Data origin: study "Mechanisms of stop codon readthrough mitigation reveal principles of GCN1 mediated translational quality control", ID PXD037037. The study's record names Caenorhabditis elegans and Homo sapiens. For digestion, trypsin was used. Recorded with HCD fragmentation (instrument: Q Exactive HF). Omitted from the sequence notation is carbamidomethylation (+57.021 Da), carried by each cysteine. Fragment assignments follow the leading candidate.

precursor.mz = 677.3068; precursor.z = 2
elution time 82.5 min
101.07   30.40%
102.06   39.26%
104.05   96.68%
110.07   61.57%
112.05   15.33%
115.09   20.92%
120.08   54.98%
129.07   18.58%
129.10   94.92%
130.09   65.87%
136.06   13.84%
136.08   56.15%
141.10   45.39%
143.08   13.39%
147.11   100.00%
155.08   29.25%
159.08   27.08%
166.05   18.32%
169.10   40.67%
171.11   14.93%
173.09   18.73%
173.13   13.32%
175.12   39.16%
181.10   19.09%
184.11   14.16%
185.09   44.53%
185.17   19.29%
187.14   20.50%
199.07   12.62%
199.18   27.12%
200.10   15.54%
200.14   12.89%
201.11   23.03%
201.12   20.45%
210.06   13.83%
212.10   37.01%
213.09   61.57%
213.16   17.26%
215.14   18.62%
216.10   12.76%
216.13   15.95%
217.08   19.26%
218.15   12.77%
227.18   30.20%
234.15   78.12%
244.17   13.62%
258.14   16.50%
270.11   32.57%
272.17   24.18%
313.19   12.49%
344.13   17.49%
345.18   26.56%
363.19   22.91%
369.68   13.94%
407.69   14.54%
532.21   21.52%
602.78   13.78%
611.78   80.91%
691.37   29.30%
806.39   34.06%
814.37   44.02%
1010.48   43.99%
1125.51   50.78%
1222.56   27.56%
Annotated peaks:
mz,ion
147.11,y1 +K
234.15,y2 +S
363.19,y3 +E
691.37,y6 +TNI
806.39,y7 +D
1010.48,y9 +GF
1125.51,y10 +D
1222.56,y11 +P
611.78,y11++
344.13,b3 +MPD
129.10,y1-H2O
130.09,y1-NH3
216.13,y2-H2O
345.18,y3-H2O
602.78,y11-H2O++
201.11,a2
270.11,internal PDG
532.21,internal PDGFD
102.06,imm. E
104.05,imm. M
120.08,imm. F
Sequence: MPDGFDTNIESK
Match probability: 99%
Mods: none; Elemental formula: C57H88N14O22S; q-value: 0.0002; Observed mass: 1352.599 Da; Order not fixed by the main ion series: G4-F5, T7-I9